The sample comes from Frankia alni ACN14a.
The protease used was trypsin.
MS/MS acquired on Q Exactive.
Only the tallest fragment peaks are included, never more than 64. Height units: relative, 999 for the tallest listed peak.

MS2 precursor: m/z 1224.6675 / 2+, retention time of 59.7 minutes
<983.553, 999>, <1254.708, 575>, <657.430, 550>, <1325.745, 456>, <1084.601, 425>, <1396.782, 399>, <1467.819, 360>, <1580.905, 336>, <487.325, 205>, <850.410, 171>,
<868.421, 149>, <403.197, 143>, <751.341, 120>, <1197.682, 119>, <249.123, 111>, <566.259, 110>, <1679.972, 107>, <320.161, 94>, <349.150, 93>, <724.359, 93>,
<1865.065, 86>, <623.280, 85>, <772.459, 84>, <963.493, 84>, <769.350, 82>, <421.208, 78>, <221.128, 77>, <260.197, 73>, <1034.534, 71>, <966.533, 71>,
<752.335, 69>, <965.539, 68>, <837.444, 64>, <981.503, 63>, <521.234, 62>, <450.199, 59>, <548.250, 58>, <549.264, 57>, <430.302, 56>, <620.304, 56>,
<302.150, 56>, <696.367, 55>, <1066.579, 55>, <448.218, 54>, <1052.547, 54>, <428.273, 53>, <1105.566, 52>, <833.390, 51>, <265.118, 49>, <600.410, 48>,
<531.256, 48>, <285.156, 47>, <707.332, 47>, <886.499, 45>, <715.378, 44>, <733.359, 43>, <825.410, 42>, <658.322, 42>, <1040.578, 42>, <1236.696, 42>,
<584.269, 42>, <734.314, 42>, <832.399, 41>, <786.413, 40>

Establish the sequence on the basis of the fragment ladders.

Precursor neutral mass is 2447.320 Da (m/z 1224.6675, charge state 2+).

Series: y; read from: C-terminus; start: water plus a proton (19.018):
y2 260.197: +241.179 = tentatively K + L/I, order unknown
y4 430.302: +170.105 = tentatively A + V, or G + L/I, order unknown
y5 487.325: +57.023 = G
y6 600.410: +113.085 = L/I
y7 657.430: +57.020 = G
y8 772.459: +115.029 = D
y9 886.499: +114.040 = N
y10 983.553: +97.054 = P
y11 1084.601: +101.048 = T
y12 1197.682: +113.081 = L/I
y13 1254.708: +57.026 = G
y14 1325.745: +71.037 = A
y15 1396.782: +71.037 = A
y16 1467.819: +71.037 = A
y17 1580.905: +113.086 = L/I
y18 1679.972: +99.067 = V
y20 1865.065: +185.093 = tentatively A + N, or G + Q, order unknown
From the final y ion to the full peptide (MH+): 583.26 = a gap, not read here

The b series goes from the N-terminus, and its starting value is a proton (1.007):
b2 249.123: +248.116 = tentatively F + T, order unknown
b3 320.161: +71.038 = A
b4 421.208: +101.047 = T
b5 584.269: +163.061 = Y
b7 769.350: +185.081 = tentatively A + N, or G + Q, order unknown
b8 868.421: +99.071 = V
b9 981.503: +113.082 = L/I
b10 1052.547: +71.044 = A

These steps get as far as (248.116 Da)ATY(185.081 Da)VLAAAGLTPNDGLG(170.105 Da)(241.179 Da), leaving the gaps open. Each L may be isoleucine.

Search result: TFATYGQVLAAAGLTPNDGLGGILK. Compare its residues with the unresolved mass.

TF accounts for the 248.116 gap (calc. 248.116).
GQ accounts for the 185.081 gap (calc. 185.080).
GI accounts for the 170.105 gap (calc. 170.106).
LK accounts for the 241.179 gap (calc. 241.179).
Its calculated mass is 2447.306 Da, and the precursor gives 2447.320.

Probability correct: 0.90
Matched peaks: 221.128 -> a2, 249.123 -> b2, 260.197 -> y2, 265.118 -> int(TY), 285.156 -> int(GQV), 302.150 -> b3-18, 320.161 -> b3, 349.150 -> int(YGQ), 403.197 -> b4-18, 421.208 -> b4, 430.302 -> y4, 448.218 -> int(YGQV), 450.199 -> int(TYGQ), 487.325 -> y5, 566.259 -> b5-18, 584.269 -> b5, 600.410 -> y6, 623.280 -> b6-18, 657.430 -> y7, 751.341 -> b7-18, 769.350 -> b7, 772.459 -> y8, 850.410 -> b8-18, 868.421 -> b8, 886.499 -> y9, 963.493 -> b9-18, 965.539 -> y10-18, 966.533 -> y10-17, 981.503 -> b9, 983.553 -> y10, 1034.534 -> b10-18, 1052.547 -> b10, 1084.601 -> y11, 1105.566 -> b11-18, 1197.682 -> y12, 1236.696 -> y13-18, 1254.708 -> y13, 1325.745 -> y14, 1396.782 -> y15, 1467.819 -> y16, 1580.905 -> y17, 1679.972 -> y18, 1865.065 -> y20